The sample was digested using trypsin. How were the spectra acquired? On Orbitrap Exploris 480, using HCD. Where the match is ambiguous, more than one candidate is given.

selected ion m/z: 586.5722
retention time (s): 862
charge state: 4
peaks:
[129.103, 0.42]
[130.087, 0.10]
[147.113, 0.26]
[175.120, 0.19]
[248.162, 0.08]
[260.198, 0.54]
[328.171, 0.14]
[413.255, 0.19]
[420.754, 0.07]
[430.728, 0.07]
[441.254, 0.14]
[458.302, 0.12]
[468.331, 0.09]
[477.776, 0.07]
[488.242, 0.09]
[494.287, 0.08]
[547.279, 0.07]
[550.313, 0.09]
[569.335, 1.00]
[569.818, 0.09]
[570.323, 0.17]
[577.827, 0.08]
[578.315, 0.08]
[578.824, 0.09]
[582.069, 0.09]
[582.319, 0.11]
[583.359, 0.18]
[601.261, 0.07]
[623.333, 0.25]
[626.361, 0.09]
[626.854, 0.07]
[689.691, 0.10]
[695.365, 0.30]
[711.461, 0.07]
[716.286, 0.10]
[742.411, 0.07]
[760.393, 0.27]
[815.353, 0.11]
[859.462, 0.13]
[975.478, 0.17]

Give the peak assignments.
147.113 y1, 260.198 y2, 547.279 y5, 430.728 y9++, 975.478 y10, 488.242 y10++, 695.365 y14++, 468.331 b4, 583.359 b5, 711.461 b6, 420.754 b7++, 477.776 b8++, 578.824 b10++, 742.411 b13++, 129.103 y1-H2O, 130.087 y1-NH3, 569.818 b10-H2O++, 626.361 b11-H2O++, 626.854 b11-NH3++, 582.069 precursor-H2O++++, 582.319 precursor-NH3++++

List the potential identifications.
RVVIDKENTTIVDGAGKGDDIK
Certainty: almost certain

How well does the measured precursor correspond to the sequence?
The theoretical m/z is 586.5683, which gives an error of +6.6 ppm.

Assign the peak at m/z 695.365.
m/z: 695.365 | Ion: y14++ | Description: the last 14 residues (TTIVDGAGKGDDIK), charge 2+

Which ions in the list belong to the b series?
b4, b5, b6, b7, b8, b10 and b13.

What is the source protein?
Chaperonin GroEL (groEL, Q72AL6, Nitratidesulfovibrio vulgaris), residues 322 to 343.